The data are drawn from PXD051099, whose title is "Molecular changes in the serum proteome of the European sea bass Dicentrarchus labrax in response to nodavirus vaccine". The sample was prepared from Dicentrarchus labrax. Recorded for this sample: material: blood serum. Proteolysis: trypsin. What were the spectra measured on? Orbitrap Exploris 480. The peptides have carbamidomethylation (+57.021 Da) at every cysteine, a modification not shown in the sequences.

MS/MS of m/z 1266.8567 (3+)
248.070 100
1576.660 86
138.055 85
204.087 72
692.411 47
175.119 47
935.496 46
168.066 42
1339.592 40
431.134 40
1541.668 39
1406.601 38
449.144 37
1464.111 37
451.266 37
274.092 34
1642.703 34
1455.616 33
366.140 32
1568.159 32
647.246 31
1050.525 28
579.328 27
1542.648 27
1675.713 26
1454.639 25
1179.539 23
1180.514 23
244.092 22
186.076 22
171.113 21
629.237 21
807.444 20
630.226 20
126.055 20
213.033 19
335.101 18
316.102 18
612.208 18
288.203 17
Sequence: SCSNPTPQN(deam)GGQHCLGETTETSDCEDQDLQYLR (near certain, 98%)
Modified residues: deamidation on N9
Calculated mass: 3797.5476 Da
Bond coverage: 18 of 32
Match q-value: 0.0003
Protein: Complement component C7 (c7a, A0A8C4FDD5)
Residues: 565-597
Species: Dicentrarchus labrax
Observed mass: 3797.548 Da
Explained peaks:
248.070 100 (b2)
1576.660 86 (y27^2)
138.055 85 (?)
204.087 72 (?)
692.411 47 (y5)
175.119 47 (y1)
935.496 46 (y7)
168.066 42 (?)
1339.592 40 (y10)
431.134 40 (b4-H2O)
1541.668 39 (y12)
1406.601 38 (y24^2)
449.144 37 (b4)
1464.111 37 (y25^2)
451.266 37 (y3)
274.092 34 (?)
1642.703 34 (y13)
1455.616 33 (y25-NH3^2)
366.140 32 (?)
1568.159 32 (y27-NH3^2)
647.246 31 (b6)
1050.525 28 (y8)
579.328 27 (y4)
1542.648 27 (?)
1675.713 26 (y29^2)
1454.639 25 (y11)
1179.539 23 (?)
1180.514 23 (?)
244.092 22 (internal-QN(deam))
186.076 22 (?)
171.113 21 (internal-LG)
629.237 21 (b6-H2O)
807.444 20 (y6)
630.226 20 (b6-NH3)
126.055 20 (?)
213.033 19 (?)
335.101 18 (b3)
316.102 18 (?)
612.208 18 (?)
288.203 17 (y2)